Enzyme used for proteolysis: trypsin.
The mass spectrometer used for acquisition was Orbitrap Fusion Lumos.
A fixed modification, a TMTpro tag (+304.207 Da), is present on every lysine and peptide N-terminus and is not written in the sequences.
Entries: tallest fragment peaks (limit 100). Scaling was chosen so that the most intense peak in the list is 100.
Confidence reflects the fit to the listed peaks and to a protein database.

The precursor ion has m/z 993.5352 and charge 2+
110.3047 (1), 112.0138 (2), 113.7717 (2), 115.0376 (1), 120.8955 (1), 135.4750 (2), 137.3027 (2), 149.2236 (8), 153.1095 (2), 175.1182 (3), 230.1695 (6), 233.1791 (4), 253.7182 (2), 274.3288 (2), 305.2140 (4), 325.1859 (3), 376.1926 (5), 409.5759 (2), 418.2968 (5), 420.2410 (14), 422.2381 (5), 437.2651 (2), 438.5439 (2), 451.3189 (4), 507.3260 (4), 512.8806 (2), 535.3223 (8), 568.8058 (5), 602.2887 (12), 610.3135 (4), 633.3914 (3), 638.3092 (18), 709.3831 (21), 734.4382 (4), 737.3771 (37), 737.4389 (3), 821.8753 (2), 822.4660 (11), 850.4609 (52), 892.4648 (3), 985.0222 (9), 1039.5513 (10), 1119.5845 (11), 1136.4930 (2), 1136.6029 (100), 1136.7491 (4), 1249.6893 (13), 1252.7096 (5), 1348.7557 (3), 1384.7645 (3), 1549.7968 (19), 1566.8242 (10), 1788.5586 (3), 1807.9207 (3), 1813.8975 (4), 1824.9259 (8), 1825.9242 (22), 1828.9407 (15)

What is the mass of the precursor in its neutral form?
Subtract 1.00728 from the m/z and multiply the result by 2: 1985.056 Da.

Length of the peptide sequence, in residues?
Residue count: 14.

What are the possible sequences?
DW(+31.99)VIPPINLPENSR (90%)

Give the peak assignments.
y10 = 1136.6029, b4 = 850.4609, b3 = 737.3771, a3 = 709.3831, y13-17 = 1549.7968, b2 = 638.3092, b1 = 420.2410, y11 = 1249.6893, y5 = 602.2887, a4 = 822.4660, y10-17 = 1119.5845, y13 = 1566.8242, y9 = 1039.5513, p-17(2+) = 985.0222, internal-PPINL = 535.3223, y3 = 376.1926, y10(2+) = 568.8058, internal-PPIN = 422.2381, whole tag = 305.2140, a2 = 610.3135, y1 = 175.1182, y12 = 1348.7557, b9 = 1384.7645, internal-PIN = 325.1859

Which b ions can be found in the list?
b1, b2, b3, b4 and b9.

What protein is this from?
Cadherin-2 (Cdh2, P15116), residues 160 to 173.